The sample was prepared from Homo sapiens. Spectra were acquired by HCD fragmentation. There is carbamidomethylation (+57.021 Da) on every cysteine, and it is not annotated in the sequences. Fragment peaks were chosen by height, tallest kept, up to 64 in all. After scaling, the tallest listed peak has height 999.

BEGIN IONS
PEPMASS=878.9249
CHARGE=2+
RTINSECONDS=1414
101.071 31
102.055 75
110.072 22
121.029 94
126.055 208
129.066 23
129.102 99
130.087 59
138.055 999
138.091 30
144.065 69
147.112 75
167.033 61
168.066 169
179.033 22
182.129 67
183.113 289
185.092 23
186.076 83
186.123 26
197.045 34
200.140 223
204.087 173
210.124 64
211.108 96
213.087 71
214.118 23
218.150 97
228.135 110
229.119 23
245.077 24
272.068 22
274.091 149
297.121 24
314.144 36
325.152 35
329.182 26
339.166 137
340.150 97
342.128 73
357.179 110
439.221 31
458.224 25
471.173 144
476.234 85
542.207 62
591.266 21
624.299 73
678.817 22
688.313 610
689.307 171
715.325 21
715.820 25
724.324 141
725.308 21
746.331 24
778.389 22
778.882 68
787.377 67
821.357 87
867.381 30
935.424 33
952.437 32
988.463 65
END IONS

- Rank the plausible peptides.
  - QVEVNAQNSVPDEEAK [near certain, 99%]

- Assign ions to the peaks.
  101.07 -> a1 | 102.06 -> immonium E | 129.10 -> y1-H2O | 130.09 -> y1-NH3 | 147.11 -> y1 | 200.14 -> a2 | 210.12 -> b2-H2O | 211.11 -> b2-NH3 | 218.15 -> y2 | 228.14 -> b2 | 314.14 -> internal NAQ | 329.18 -> a3 | 339.17 -> b3-H2O | 340.15 -> b3-NH3 | 342.13 -> internal PDE | 357.18 -> b3 | 439.22 -> b4-NH3 | 458.22 -> y4-H2O | 471.17 -> internal PDEE | 476.23 -> y4 | 542.21 -> internal PDEEA | 591.27 -> y5 | 624.30 -> b6-NH3 | 688.31 -> y6 | 787.38 -> y7 | 952.44 -> b9-H2O | 988.46 -> y9

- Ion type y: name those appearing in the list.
  y1, y2, y4, y5, y6, y7 and y9.